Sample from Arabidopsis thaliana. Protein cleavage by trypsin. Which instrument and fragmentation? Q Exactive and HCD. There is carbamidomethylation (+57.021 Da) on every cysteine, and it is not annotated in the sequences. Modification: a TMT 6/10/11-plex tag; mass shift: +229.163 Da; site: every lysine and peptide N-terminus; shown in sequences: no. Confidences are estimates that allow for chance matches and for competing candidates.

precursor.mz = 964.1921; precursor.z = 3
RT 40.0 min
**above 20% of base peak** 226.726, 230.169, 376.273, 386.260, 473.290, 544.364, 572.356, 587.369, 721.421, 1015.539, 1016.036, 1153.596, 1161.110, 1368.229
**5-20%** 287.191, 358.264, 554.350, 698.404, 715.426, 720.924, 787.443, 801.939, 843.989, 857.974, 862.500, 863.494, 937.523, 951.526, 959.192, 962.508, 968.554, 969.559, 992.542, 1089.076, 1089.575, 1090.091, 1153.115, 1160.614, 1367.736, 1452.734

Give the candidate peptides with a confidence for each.
* GVSVPALDKDCLWEFQPNK - high, 99%

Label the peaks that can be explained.
230.169 whole tag, 287.191 b1, 358.264 a2, 376.273 y1, 386.260 b2, 473.290 b3, 544.364 a4, 554.350 b4-H2O, 572.356 b4, 587.369 y3, 698.404 y4-NH3, 715.426 y4, 720.924 b10++, 862.500 y5, 968.554 b8

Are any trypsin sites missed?
Yes; the enzyme missed 1, after K9.